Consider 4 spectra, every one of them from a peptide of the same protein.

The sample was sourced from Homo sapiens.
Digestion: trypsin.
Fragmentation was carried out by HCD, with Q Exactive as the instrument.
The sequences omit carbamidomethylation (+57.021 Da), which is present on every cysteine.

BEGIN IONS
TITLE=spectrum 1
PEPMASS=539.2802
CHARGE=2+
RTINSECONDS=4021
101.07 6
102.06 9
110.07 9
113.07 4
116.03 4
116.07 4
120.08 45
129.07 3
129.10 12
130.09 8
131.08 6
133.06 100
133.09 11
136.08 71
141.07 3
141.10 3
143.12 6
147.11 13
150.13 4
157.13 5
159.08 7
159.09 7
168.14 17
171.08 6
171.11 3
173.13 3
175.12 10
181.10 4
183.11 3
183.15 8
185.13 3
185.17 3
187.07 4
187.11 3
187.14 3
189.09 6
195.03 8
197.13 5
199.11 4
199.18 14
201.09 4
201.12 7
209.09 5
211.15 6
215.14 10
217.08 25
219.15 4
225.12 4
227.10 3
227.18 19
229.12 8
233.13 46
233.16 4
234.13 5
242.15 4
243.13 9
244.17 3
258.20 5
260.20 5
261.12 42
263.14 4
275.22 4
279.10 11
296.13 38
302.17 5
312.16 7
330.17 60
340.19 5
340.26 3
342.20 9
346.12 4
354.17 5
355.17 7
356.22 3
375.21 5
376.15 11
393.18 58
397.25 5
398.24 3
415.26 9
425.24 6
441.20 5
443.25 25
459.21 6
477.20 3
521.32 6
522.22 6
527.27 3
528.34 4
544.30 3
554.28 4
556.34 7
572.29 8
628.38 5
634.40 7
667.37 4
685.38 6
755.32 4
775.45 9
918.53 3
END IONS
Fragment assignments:
mz,ion
133.06,y1
296.13,y2
393.18,y3
522.22,y4
217.08,b2
330.17,b3
443.25,b4
556.34,b5
685.38,b6
116.03,y1-NH3
279.10,y2-NH3
376.15,y3-NH3
312.16,b3-H2O
425.24,b4-H2O
667.37,b6-H2O
189.09,a2
302.17,a3
415.26,a4
528.34,a5
199.11,int EP-CO
199.18,int LL-CO
201.12,int DL-CO
209.09,int EP-H2O
215.14,int LE-CO
225.12,int LE-H2O
227.10,int EP
227.18,int LL
229.12,int DL
233.13,int PY-CO
243.13,int LE
261.12,int PY
340.19,int LEP
340.26,int LLL
342.20,int DLL
356.22,int LLE
102.06,Imm-E
136.08,Imm-Y
Proposed sequence: TDLLLEPYN 99%

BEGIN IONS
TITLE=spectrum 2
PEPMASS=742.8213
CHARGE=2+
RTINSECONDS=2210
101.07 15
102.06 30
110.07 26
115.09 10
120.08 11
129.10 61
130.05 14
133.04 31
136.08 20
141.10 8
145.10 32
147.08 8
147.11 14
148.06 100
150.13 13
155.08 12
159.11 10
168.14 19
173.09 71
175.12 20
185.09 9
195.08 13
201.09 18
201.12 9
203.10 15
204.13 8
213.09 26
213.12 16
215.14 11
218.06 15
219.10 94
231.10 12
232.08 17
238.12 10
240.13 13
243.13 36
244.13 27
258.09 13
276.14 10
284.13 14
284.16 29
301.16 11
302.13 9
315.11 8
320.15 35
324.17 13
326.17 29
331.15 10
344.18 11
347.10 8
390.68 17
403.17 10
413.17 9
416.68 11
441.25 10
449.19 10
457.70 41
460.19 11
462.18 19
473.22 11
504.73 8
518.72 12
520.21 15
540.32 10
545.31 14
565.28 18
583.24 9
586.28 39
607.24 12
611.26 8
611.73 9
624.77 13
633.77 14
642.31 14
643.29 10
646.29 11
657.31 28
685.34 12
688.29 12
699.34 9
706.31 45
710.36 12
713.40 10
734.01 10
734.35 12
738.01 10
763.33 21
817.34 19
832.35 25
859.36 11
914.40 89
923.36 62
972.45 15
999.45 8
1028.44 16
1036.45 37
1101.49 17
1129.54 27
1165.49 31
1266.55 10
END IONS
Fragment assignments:
mz,ion
148.06,y1
219.10,y2
320.15,y3
449.19,y4
276.14,b2
520.21,b4
607.24,b5
706.31,b6
763.33,b7
923.36,b8
462.18,b8²⁺
1036.45,b9
518.72,b9²⁺
1165.49,b10
1266.55,b11
633.77,b11²⁺
130.05,y1-H2O
201.09,y2-H2O
302.13,y3-H2O
642.31,b6-CH4SO
688.29,b6-H2O
699.34,b7-CH4SO
859.36,b8-CH4SO
972.45,b9-CH4SO
1101.49,b10-CH4SO
624.77,b11-H2O²⁺
244.13,int SVG
326.17,int LET-H2O
331.15,int GCL
344.18,int LET
403.17,int CLE
460.19,int GCLE
102.06,Imm-E
133.04,Imm-C(cam)
Proposed sequence: KM(+15.99)EDSVGCLETAE 99%

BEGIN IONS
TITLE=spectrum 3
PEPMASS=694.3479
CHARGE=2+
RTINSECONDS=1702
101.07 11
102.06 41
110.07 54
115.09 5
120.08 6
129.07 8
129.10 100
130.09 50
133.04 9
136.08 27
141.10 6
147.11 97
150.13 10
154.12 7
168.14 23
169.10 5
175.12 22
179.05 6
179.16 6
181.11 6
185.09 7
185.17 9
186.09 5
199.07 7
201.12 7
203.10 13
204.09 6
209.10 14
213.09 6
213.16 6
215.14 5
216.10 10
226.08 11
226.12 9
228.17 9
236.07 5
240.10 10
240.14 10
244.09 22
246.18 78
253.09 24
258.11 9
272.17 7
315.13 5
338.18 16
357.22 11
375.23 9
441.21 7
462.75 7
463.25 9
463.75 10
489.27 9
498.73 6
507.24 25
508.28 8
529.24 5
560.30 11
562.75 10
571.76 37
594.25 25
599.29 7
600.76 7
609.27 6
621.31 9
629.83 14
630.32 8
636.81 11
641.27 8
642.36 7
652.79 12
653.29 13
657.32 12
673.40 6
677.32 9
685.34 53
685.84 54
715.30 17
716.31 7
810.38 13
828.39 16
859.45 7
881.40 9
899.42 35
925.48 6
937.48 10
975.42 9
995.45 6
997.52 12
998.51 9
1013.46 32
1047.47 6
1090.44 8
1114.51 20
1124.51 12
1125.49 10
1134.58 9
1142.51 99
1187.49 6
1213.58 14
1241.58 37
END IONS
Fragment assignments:
mz,ion
147.11,y1
246.18,y2
375.23,y3
489.27,y4
560.30,y5
859.45,y8
508.28,y9²⁺
629.83,y11²⁺
244.09,b2
529.24,b4
715.30,b6
828.39,b7
899.42,b8
1013.46,b9
507.24,b9²⁺
1142.51,b10
571.76,b10²⁺
1241.58,b11
129.10,y1-H2O
130.09,y1-NH3
228.17,y2-H2O
357.22,y3-H2O
621.31,y11-NH3²⁺
226.08,b2-H2O
810.38,b7-H2O
881.40,b8-H2O
441.21,b8-H2O²⁺
995.45,b9-H2O
498.73,b9-NH3²⁺
1124.51,b10-H2O
1125.49,b10-NH3
562.75,b10-H2O²⁺
102.06,a1
216.10,a2
1114.51,a10
1213.58,a11
685.34,parent-H2O²⁺
685.84,parent-NH3²⁺
186.09,int AN
315.13,int ANE
Proposed sequence: ENERGELANEVK 99%

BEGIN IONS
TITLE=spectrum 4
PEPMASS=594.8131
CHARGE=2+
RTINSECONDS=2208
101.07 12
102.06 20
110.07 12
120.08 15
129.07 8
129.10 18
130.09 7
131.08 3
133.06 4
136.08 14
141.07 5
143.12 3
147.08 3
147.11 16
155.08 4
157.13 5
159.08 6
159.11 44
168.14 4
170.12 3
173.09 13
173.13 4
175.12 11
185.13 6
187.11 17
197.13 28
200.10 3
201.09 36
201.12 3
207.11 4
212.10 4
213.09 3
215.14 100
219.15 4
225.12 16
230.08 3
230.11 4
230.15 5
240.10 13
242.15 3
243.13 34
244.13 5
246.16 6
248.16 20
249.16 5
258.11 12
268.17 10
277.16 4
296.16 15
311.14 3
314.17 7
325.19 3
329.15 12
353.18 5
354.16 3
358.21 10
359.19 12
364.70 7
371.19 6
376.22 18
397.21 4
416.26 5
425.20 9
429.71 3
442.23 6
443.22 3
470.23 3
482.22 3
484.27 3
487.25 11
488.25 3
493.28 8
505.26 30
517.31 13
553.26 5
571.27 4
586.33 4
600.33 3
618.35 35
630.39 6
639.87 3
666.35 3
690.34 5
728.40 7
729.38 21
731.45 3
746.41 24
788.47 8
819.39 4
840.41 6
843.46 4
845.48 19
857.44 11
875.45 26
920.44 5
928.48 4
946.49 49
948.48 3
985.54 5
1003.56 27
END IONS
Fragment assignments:
mz,ion
147.11,y1
248.16,y2
376.22,y3
505.26,y4
618.35,y5
746.41,y6
875.45,y7
946.49,y8
243.13,b2
314.17,b3
443.22,b4
571.27,b5
129.10,y1-H2O
130.09,y1-NH3
230.15,y2-H2O
358.21,y3-H2O
359.19,y3-NH3
487.25,y4-H2O
728.40,y6-H2O
729.38,y6-NH3
364.70,y6-H2O²⁺
857.44,y7-H2O
429.71,y7-NH3²⁺
928.48,y8-H2O
225.12,b2-H2O
296.16,b3-H2O
425.20,b4-H2O
553.26,b5-H2O
666.35,b6-H2O
102.06,a1
215.14,a2
157.13,int LA-CO
173.09,int AE-CO
185.13,int LA
201.09,int AE
212.10,int QT-H2O
230.11,int QT
240.10,int EQ-H2O
242.15,int QL
258.11,int EQ
311.14,int AEQ-H2O
329.15,int AEQ
353.18,int EQL-H2O
371.19,int EQL
442.23,int LAEQ
101.07,Imm-Q
Proposed sequence: ELAEQLEQTK 99%

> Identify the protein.
Myosin-9 (MYH9, P35579).